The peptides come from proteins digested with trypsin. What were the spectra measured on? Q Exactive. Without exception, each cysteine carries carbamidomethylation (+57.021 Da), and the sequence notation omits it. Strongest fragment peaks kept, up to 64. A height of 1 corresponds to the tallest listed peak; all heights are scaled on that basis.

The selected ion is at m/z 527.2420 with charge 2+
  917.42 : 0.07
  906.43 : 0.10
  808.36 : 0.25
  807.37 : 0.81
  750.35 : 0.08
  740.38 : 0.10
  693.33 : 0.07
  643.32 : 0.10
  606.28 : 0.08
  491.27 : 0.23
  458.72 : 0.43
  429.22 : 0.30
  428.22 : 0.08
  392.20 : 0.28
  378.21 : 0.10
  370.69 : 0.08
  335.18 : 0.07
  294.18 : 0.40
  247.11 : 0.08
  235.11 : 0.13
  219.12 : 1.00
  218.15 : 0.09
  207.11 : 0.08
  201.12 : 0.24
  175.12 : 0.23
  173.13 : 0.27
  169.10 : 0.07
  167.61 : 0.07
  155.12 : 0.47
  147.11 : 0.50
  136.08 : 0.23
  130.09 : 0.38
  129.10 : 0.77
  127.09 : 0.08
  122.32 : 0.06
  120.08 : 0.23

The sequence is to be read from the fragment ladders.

Taking the precursor at m/z 527.2420 with its charge of 2+, we get a neutral mass of 1052.469 Da.

Stepping through the y ions from the C-terminus, beginning from water plus a proton (19.018):
y1 147.11: +128.09 = K
y3 335.18: +188.07 = a gap consistent with G + M, or S + T
y4 392.20: +57.02 = G
y5 491.27: +99.07 = V
y6 606.28: +115.01 = D
y7 693.33: +87.05 = S
y8 750.35: +57.02 = G
y9 807.37: +57.02 = G
y10 906.43: +99.06 = V
Delta mass, final y ion to intact peptide (MH+): 147.05 = M(+15.99)

Together the steps give M[+15.9949]VGGSDVG{188.07}K, with each open stretch written as its mass.

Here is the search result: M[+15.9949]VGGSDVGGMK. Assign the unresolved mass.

Gap 188.07 -> GM (188.062)
Its calculated mass is 1052.463 Da, and the precursor gives 1052.469.

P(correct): 99%
Ion assignments: 129.10 (y1-H2O) | 130.09 (y1-NH3) | 147.11 (y1) | 219.12 (a2) | 247.11 (b2) | 335.18 (y3) | 392.20 (y4) | 491.27 (y5) | 606.28 (y6) | 693.33 (y7) | 750.35 (y8) | 807.37 (y9) | 906.43 (y10)